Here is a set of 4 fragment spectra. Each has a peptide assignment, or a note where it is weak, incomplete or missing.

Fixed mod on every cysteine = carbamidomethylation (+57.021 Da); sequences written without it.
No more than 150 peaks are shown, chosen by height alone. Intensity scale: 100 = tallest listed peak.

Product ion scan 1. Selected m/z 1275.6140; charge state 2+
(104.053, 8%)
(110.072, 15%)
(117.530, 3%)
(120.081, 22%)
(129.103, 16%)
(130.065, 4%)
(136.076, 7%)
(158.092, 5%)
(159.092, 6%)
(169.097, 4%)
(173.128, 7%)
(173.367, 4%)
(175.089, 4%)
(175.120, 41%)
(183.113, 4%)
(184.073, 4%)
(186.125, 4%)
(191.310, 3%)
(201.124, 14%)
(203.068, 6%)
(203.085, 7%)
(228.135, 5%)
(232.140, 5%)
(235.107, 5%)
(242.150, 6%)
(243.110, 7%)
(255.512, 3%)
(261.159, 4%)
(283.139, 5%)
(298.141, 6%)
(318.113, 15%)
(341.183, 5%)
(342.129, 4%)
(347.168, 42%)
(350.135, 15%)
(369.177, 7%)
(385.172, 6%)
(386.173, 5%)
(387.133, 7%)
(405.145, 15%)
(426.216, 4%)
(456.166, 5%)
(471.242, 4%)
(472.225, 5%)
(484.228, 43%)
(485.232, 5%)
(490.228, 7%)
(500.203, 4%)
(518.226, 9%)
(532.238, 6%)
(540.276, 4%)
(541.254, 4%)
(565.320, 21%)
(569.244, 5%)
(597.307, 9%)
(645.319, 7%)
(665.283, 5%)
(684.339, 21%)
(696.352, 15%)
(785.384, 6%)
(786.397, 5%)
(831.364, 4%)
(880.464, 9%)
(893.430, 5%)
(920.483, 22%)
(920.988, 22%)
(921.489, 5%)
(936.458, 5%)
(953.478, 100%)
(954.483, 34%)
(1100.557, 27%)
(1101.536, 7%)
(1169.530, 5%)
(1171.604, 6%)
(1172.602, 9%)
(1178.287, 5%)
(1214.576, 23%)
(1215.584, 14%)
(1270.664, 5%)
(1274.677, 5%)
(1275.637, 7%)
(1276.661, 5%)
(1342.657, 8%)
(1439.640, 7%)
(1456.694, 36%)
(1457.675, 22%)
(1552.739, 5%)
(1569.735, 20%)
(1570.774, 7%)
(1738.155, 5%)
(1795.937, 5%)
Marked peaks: y1 +R 175.12, y3 +GD 347.17, y4 +H 484.23, y5 +I 597.31, y6 +S 684.34, y7 +T 785.38, y9 +PA 953.48, y10 +F 1100.56, y11 +N 1214.58, y12 +Q 1342.66, y13 +N 1456.69, b2 +MA 203.09, b3 +D 318.11, b4 +S 405.15, b5 +L 518.23, y1-NH3 158.09, y9-NH3 936.46, y13-NH3 1439.64, y14-NH3 1552.74, b4-H2O 387.13, a2 175.09, internal-PA 169.10, internal-SL-CO 173.13, internal-SL-H2O 183.11, internal-SL 201.12, internal-DS 203.07, internal-IN 228.14, internal-NQ 243.11, internal-FL 261.16, internal-SDF 350.14, imm M 104.05, imm H 110.07, imm F 120.08, y4 M+1 485.23, y9 M+1 954.48, y11 M+1 1215.58
What it could be: {"MADSLSDFLINQNFPATSIHGDR at M+1": 0.90, "MADSLSDFLIN(+0.98)QNFPATSIHGDR": 0.05}
Deamidation and a 13C precursor both add about 1 Da.
Modified residues: none; Species: Neurospora crassa; Neutral mass: 2549.213 Da (M+1 peak)

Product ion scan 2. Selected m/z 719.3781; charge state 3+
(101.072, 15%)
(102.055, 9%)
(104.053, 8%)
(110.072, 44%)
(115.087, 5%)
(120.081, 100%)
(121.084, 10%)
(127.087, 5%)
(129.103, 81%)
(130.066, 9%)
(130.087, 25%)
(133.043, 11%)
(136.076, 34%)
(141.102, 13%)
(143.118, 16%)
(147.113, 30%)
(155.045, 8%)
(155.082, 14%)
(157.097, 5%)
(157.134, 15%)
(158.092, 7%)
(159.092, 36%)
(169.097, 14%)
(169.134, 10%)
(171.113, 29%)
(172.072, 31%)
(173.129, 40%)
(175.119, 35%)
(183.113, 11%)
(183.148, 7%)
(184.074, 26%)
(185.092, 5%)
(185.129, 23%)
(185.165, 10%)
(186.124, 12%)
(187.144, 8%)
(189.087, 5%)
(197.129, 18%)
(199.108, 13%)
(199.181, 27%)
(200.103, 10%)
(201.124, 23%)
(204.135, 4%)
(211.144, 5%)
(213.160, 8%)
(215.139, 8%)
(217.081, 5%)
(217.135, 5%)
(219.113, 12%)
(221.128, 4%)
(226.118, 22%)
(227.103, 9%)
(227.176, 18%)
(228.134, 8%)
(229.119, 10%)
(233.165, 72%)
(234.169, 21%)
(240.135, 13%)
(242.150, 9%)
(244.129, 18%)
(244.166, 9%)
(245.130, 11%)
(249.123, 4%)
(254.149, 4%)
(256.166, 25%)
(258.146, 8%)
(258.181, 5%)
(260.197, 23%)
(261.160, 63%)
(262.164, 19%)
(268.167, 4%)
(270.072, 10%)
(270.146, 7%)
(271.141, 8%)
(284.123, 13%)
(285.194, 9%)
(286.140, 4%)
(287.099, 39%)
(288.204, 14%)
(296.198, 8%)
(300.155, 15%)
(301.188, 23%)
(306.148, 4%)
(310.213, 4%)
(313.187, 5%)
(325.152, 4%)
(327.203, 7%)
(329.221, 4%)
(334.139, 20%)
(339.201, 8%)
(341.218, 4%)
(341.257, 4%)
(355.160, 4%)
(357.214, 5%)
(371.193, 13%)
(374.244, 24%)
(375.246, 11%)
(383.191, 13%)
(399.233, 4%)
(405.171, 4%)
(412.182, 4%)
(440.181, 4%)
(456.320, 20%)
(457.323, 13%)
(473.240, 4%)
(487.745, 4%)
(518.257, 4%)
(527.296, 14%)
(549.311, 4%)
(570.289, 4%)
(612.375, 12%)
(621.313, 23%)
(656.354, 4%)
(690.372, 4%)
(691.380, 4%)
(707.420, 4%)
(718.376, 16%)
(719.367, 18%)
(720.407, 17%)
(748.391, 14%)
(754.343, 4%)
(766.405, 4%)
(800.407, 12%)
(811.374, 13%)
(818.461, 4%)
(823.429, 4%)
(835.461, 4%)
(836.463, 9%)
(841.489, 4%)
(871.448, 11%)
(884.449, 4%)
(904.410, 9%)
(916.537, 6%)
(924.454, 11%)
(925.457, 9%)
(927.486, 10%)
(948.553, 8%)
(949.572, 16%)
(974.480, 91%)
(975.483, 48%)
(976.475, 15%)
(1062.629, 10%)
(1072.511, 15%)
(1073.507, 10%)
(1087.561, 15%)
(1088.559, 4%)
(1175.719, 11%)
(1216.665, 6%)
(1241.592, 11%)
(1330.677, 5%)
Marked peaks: y1 +R 175.12, y2 +I 288.20, y6 748.39, y8 +PE 974.48, y8++ 487.75, y9 +L 1087.56, y11 +DK 1330.68, b2 +NG 172.07, b3 +D 287.10, b6 +VAL 570.29, y1-NH3 158.09, y3-H2O 399.23, b2-NH3 155.05, b3-NH3 270.07, b5-NH3 440.18, imm E 102.06, y8 M+1 975.48, y9 M+1 1088.56
What it could be: {"NGDVALAALDKLPETTEEIR at M+1": 0.90}
Modified residues: none; Species: Neurospora crassa; Neutral mass: 2155.112 Da (M+1 peak)

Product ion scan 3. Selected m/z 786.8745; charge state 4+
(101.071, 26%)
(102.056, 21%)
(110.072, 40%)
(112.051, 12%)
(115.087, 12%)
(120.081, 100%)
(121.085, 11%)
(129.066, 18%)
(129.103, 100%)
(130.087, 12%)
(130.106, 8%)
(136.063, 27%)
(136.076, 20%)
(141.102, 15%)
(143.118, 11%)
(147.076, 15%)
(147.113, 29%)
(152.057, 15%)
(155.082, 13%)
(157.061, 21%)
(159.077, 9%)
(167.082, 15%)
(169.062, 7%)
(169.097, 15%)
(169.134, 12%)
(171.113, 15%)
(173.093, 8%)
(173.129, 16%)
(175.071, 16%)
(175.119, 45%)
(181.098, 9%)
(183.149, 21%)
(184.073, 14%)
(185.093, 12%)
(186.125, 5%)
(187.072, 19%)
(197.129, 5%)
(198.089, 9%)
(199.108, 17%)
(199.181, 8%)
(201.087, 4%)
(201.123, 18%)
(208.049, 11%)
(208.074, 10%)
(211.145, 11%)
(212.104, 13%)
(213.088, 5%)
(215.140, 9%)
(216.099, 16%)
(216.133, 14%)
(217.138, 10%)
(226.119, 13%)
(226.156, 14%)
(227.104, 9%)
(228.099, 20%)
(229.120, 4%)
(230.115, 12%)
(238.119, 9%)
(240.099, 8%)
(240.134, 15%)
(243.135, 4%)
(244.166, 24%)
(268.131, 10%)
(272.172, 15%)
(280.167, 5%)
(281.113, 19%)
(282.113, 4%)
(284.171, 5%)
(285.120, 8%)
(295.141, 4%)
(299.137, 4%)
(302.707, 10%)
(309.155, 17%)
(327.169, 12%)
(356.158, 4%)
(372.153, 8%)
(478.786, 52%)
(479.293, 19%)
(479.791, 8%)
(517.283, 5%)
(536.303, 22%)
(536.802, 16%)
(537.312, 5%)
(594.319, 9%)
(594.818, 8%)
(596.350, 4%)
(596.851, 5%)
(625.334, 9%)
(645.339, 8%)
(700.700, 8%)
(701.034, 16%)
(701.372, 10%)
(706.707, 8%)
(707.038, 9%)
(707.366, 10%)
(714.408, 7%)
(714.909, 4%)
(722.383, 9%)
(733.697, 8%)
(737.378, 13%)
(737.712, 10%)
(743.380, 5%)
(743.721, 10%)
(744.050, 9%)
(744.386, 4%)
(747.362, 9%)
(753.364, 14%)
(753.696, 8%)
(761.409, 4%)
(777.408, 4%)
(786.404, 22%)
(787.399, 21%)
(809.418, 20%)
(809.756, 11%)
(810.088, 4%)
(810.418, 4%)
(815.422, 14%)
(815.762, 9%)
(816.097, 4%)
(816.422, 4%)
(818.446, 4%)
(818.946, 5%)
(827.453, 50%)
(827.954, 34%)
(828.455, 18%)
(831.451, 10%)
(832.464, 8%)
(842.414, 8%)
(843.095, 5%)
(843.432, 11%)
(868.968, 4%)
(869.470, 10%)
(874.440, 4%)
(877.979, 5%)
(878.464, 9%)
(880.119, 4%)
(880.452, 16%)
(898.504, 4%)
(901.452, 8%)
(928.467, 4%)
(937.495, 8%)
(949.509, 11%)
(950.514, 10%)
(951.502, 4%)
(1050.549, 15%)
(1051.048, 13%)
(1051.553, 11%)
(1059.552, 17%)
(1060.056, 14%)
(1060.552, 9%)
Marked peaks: y1 +R 175.12, y9++ 478.79, y10++ +D 536.30, y13++ +LKD 714.41, y15++ +PE 827.45, y16++ +T 877.98, y19++ +PEH 1059.55, y19+++ 706.71, y22+++ +PTQ 815.42, b2 +SS 175.07, y3-H2O++ 186.13, y15-H2O++ 818.45, y15-NH3++ 818.95, y16-H2O++ 868.97, y16-NH3++ 869.47, y17-H2O++ 937.50, y19-H2O++ 1050.55, b2-H2O 157.06, b3-H2O 228.10, b4-H2O 285.12, b5-H2O 372.15, a2 147.08, internal-SAG-H2O 198.09, internal-SAG 216.10, internal-PTQ-H2O 309.16, internal-PTQ 327.17, imm Q 101.07, imm E 102.06, imm H 110.07, y10++ M+1 536.80, y19+++ M+1 707.04, y19+++ M+2 707.37, y13++ M+1 714.91, y22+++ M+1 815.76, y22+++ M+2 816.10, y15++ M+1 827.95, y15++ M+2 828.46, y19-H2O++ M+1 1051.05, y19-H2O++ M+2 1051.55, y19++ M+1 1060.06, y19++ M+2 1060.55
What it could be: {"SSAGSQT(+79.97)PTQPEHTPELKDDGGSRLPITR at M+2": 0.45, "SSAGS(+79.97)QTPTQPEHTPELKDDGGSRLPITR at M+2": 0.15, "SS(+79.97)AGSQTPTQPEHTPELKDDGGSRLPITR at M+2": 0.10, "S(+79.97)SAGSQTPTQPEHTPELKDDGGSRLPITR at M+2": 0.10}
The site of the modification is ambiguous.
Neutral mass: 3143.469 Da (M+2 peak)

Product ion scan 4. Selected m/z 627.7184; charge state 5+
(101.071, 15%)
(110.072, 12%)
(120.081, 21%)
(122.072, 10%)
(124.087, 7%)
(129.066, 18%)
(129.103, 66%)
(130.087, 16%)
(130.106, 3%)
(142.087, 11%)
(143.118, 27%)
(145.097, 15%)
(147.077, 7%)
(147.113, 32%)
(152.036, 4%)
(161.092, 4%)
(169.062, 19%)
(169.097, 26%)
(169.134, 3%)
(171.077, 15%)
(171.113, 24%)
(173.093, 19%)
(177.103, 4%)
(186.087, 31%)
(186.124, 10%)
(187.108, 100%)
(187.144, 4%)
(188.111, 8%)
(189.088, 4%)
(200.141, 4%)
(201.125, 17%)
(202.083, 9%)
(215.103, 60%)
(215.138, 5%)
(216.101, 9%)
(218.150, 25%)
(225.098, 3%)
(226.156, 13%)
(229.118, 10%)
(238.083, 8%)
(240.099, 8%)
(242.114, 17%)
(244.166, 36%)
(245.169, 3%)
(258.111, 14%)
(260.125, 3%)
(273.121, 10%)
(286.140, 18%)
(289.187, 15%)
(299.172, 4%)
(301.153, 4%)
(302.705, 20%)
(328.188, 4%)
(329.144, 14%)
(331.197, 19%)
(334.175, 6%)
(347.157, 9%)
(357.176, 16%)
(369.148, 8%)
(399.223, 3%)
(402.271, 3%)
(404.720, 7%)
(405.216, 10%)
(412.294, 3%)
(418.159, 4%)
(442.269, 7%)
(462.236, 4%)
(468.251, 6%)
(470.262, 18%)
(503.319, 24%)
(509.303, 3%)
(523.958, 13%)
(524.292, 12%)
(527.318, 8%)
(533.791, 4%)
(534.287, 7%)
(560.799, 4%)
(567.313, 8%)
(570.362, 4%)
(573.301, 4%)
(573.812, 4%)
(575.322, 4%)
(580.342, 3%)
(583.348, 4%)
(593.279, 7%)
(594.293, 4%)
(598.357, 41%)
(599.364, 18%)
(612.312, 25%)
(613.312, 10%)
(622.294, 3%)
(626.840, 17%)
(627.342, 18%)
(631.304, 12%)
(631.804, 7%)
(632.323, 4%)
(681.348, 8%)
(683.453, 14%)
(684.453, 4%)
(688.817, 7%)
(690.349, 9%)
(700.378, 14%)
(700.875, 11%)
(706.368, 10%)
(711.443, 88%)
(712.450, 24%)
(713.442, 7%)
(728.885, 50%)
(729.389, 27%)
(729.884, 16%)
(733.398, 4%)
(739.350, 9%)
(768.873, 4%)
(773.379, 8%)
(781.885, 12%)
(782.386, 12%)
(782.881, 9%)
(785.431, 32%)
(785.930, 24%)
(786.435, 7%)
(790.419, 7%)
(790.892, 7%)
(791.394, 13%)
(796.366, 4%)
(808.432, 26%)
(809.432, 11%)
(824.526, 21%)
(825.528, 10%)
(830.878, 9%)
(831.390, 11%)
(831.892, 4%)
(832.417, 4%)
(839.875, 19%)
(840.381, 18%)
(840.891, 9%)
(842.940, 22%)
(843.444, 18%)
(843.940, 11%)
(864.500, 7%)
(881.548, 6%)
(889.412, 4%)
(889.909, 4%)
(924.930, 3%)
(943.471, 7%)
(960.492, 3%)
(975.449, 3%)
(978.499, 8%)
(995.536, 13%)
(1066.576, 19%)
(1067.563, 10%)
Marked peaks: y1 +K 147.11, y2 +P 244.17, y3 +S 331.20, y4 +H 468.25, y6 +GS 612.31, y8 +PV 808.43, y8++ 404.72, y12++ 631.30, y13++ +D 688.82, y14++ +T 739.35, y15++ +N 796.37, y16++ +S 839.88, y17++ +V 889.41, y17+++ 593.28, y18++ +A 924.93, b4 412.29, b5 +D 527.32, b6 +A 598.36, b7 +I 711.44, b8 +L 824.53, b9 +G 881.55, y1-H2O 129.10, y1-NH3 130.09, y2-H2O 226.16, y6-H2O 594.29, y8-H2O 790.42, y10-H3PO4 978.50, y12-H2O++ 622.29, y14-H3PO4++ 690.35, y16-H3PO4++ 790.89, y16-H2O++ 830.88, b5-H2O 509.30, b6-H2O 580.34, a6 570.36, internal-STA-H2O 242.11, internal-STA 260.13, internal-GQS 273.12, internal-GLD 286.14, internal-LGQ 299.17, internal-VSN 301.15, internal-SSTA 347.16, internal-GLDA 357.18, internal-LGLD 399.22, internal-SNTD 418.16, imm Q 101.07, imm H 110.07, y1-H2O M+1 130.11, y2 M+1 245.17, b6 M+1 599.36, y6 M+1 613.31, y12++ M+1 631.80, b7 M+1 712.45, y16-H3PO4++ M+1 791.39, y8 M+1 809.43, b8 M+1 825.53, y16++ M+1 840.38, y17++ M+1 889.91
What it could be: {"KLGLDAILGQSSTAVSNTDGKTS(+79.97)PVGSHSPK at M+2": 0.80, "KLGLDAILGQSSTAVSNTDGKT(+79.97)SPVGSHSPK at M+2": 0.15}
The site of the modification is ambiguous.
Species: Neurospora crassa; Neutral mass: 3133.556 Da (M+2 peak)

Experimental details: The sample was prepared from Neurospora crassa. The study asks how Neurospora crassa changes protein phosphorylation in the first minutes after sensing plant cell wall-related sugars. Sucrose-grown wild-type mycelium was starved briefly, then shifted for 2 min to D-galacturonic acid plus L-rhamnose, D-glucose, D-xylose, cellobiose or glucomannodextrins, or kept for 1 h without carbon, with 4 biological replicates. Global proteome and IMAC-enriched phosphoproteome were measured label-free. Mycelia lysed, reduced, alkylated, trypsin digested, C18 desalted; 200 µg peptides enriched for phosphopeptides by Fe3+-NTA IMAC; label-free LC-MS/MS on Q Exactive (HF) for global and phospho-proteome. Proteins were digested with trypsin.